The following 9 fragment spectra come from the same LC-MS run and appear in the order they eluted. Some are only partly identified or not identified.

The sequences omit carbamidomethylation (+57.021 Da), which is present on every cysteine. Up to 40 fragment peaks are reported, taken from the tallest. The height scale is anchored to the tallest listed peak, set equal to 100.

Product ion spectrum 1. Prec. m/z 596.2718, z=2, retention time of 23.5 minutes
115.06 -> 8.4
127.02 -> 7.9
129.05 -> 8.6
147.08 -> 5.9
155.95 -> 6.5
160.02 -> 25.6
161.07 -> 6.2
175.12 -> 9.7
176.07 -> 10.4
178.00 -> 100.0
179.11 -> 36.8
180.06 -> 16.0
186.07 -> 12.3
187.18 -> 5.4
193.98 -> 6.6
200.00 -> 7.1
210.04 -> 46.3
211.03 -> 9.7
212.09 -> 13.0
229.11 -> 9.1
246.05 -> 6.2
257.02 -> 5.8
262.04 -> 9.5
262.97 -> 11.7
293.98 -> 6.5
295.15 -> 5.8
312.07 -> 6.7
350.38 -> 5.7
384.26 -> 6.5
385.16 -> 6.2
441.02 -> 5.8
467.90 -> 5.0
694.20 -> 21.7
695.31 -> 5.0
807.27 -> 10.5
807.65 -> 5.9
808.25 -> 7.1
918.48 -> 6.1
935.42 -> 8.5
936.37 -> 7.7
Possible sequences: {"GAGAQICQACR": "90%"}
Annotation: 694.20 is y5, 186.07 is b3, 807.27 is y6, 175.12 is y1, 229.11 is a4, 129.05 is b2, 935.42 is y7, 385.16 is b5, 918.48 is y7-17, 257.02 is b4, 695.31 is y5 iso1

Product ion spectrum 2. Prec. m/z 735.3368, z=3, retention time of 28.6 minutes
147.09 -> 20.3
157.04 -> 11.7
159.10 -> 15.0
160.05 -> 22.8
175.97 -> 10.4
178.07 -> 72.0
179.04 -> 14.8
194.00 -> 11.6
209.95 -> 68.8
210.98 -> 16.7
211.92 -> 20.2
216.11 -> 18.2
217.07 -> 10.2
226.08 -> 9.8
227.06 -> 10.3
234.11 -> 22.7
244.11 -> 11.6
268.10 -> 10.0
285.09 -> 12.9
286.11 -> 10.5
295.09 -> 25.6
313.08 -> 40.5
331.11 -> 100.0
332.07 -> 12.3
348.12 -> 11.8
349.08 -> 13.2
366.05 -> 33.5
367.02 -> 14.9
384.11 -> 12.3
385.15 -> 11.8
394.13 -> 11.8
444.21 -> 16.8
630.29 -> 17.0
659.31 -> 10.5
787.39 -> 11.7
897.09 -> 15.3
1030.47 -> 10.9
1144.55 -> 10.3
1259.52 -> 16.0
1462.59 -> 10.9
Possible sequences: {"[Gln->pyro-Glu]-QNSVSSEETDDNKQNTLPSK": "99%"}
Annotation: 331.11 is y3, 313.08 is b3, 295.09 is b3-18, 234.11 is y2, 147.09 is y1, 216.11 is y2-18, 630.29 is y11^2, 444.21 is y4, 1259.52 is y11, 897.09 is y16^2, 285.09 is a3, 384.11 is a4, 394.13 is b4-18 or y7^2, 157.04 is b3^2 or y3-18^2, 787.39 is y7, 659.31 is y6, 1144.55 is y10, 226.08 is b2

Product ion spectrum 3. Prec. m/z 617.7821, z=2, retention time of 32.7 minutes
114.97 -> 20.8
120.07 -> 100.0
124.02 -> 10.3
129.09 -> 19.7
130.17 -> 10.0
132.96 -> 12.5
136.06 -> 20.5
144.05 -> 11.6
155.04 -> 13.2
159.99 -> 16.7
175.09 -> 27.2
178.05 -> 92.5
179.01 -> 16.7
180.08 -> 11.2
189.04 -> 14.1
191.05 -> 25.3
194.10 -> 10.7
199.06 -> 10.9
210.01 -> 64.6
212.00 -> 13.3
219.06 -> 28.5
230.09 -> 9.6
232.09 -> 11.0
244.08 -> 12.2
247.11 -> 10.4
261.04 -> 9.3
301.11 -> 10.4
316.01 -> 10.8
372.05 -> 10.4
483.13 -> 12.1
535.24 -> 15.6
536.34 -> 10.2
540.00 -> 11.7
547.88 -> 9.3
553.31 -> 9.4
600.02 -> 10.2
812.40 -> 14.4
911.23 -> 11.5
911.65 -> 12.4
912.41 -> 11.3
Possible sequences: no reliable match

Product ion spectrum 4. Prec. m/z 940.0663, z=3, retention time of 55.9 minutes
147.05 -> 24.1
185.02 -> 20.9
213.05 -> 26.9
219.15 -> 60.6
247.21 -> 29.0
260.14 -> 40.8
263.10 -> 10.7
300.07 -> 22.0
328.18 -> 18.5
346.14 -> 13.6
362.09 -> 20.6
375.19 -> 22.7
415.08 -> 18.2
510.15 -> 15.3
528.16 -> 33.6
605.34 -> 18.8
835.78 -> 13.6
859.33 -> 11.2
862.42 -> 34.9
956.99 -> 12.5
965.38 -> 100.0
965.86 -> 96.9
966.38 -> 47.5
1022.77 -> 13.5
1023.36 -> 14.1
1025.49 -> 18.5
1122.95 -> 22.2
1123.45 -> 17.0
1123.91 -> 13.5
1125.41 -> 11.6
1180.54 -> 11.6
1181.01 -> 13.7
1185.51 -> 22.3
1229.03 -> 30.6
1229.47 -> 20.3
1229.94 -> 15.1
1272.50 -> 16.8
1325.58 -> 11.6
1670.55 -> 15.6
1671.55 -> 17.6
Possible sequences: {"VFDPDSLDPDRCESCYGAETEDIK": "99%"}
Annotation: 965.38 is y16^2, 219.15 is a2, 260.14 is y2, 862.42 is y8, 1229.03 is y21^2, 247.21 is b2, 147.05 is y1, 375.19 is y3, 1185.51 is y10, 1122.95 is y19^2, 362.09 is b3, 605.34 is y5, 1025.49 is y9, 1272.50 is y11, 1023.36 is y17^2, 1180.54 is y20^2, 859.33 is y14^2

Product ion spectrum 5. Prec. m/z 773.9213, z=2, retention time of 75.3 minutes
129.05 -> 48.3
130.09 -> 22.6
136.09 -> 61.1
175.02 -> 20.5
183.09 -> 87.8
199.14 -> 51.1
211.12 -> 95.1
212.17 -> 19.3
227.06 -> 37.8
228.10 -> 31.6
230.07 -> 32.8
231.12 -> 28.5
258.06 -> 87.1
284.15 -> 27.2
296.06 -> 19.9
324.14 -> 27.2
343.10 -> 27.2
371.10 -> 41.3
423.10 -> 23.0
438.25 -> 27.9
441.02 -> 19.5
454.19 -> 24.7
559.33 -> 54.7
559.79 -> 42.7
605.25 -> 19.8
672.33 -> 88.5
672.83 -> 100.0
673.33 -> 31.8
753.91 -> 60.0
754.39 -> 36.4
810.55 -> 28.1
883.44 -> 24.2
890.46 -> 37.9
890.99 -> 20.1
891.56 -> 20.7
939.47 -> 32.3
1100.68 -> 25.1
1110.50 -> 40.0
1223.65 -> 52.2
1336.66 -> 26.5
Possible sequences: {"LPIINLDYSIEEK": "90%"}
Annotation: 211.12 is b2, 183.09 is a2, 136.09 is Imm-Y, 1223.65 is y10, 129.05 is y1-18, 1110.50 is y9, 324.14 is b3, 1336.66 is y11, 883.44 is y7, 296.06 is a3, 605.25 is y5

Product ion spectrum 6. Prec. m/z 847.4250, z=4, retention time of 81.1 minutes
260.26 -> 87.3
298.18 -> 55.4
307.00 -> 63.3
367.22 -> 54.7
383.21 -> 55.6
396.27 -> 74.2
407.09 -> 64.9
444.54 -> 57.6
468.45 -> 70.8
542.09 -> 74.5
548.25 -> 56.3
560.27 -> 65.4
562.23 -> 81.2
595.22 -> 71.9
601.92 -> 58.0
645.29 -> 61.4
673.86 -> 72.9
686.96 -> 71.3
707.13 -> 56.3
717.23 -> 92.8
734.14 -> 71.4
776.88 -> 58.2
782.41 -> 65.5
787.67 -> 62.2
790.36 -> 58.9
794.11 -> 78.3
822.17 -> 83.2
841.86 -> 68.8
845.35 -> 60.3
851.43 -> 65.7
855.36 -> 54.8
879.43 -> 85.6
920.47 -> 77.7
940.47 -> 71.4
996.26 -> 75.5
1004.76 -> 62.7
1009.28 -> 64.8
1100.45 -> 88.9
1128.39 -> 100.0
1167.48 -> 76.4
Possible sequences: unknown

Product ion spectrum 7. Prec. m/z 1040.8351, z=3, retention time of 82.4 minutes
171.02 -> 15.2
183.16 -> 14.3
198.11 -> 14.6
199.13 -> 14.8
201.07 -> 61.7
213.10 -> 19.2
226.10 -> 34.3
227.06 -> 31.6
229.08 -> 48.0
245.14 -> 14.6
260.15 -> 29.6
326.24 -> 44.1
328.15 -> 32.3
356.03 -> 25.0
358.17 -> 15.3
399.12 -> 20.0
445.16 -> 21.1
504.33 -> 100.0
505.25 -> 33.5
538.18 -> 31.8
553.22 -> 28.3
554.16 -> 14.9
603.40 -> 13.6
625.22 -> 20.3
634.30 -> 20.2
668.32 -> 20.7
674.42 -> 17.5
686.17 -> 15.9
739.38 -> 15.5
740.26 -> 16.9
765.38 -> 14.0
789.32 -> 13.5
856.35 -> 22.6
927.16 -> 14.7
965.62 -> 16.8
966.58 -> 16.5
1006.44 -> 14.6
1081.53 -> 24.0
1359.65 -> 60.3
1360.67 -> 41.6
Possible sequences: {"DLVAEEDPDPLDLNPQPEESQDAVPFLK": "90%"}
Annotation: 504.33 is y4, 201.07 is a2, 1359.65 is y12, 229.08 is b2, 1360.67 is y12 iso1, 505.25 is y4 iso1, 328.15 is b3, 260.15 is y2, 1081.53 is b10, 399.12 is b4, 674.42 is y6, 603.40 is y5, 789.32 is y7

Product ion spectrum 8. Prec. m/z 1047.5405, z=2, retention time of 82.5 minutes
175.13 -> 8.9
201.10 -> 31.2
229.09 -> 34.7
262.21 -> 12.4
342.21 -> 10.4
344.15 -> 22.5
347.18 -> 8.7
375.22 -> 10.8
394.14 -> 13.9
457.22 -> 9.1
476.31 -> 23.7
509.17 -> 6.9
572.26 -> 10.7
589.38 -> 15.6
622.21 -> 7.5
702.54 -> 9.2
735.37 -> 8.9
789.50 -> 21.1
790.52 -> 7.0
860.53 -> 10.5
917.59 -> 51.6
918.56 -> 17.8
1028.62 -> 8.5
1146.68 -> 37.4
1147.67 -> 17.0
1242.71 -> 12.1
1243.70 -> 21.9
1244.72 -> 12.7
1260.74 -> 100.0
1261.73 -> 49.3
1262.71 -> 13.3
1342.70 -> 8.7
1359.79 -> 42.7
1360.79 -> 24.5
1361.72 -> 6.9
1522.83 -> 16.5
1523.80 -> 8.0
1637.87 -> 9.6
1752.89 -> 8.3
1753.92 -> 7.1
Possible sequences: {"DLLDDYVNTQGASLLTLSR": "99%"}
Annotation: 1260.74 is y12, 917.59 is y9, 1261.73 is y12 iso1, 1359.79 is y13, 1146.68 is y11, 229.09 is b2, 201.10 is a2, 1360.79 is y13 iso1, 476.31 is y4, 1243.70 is y12-17, 789.50 is y7, 918.56 is y9 iso1, 1147.67 is y11 iso1, 1522.83 is y14, 589.38 is y5, 1244.72 is y12-17 iso1, 262.21 is y2, 1242.71 is y12-18, 375.22 is y3, 572.26 is b5, 860.53 is y8, 342.21 is b3, 1637.87 is y15, 702.54 is y6, 457.22 is b4, 175.13 is y1, 735.37 is b6, 1342.70 is y13-17, 1028.62 is y10-17, 1752.89 is y16, 1523.80 is y14 iso1, 1753.92 is y16 iso1, 790.52 is y7 iso1

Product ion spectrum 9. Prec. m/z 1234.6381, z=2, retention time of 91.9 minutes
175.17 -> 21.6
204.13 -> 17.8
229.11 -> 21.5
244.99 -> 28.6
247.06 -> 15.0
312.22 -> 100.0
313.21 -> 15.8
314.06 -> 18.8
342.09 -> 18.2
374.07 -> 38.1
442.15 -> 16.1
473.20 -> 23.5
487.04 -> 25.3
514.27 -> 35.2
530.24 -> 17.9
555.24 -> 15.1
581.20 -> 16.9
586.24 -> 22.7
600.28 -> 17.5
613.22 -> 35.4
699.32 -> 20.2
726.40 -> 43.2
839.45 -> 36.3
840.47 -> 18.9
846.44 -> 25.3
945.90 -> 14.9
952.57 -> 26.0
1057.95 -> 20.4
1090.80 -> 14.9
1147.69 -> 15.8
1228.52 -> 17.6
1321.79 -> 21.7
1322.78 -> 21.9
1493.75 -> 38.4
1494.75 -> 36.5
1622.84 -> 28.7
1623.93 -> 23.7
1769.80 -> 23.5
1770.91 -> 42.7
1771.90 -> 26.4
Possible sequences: {"ILDEEVFEGDIQQLLLVSDHR": "99%"}
Annotation: 312.22 is y2, 726.40 is y6, 1493.75 is y13, 1494.75 is y13 iso1, 839.45 is y7, 613.22 is y5, 514.27 is y4, 1622.84 is y14, 952.57 is y8, 846.44 is b7, 1623.93 is y14 iso1, 1769.80 is y15, 1322.78 is y11 iso1, 1321.79 is y11, 175.17 is y1, 699.32 is b6, 840.47 is y7 iso1, 342.09 is b3, 600.28 is b5, 1147.69 is b20^2 or b10

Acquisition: The proteins had been digested by trypsin. Fragmented by HCD. Fragment masses are of low resolution, good to about 0.5 m/z.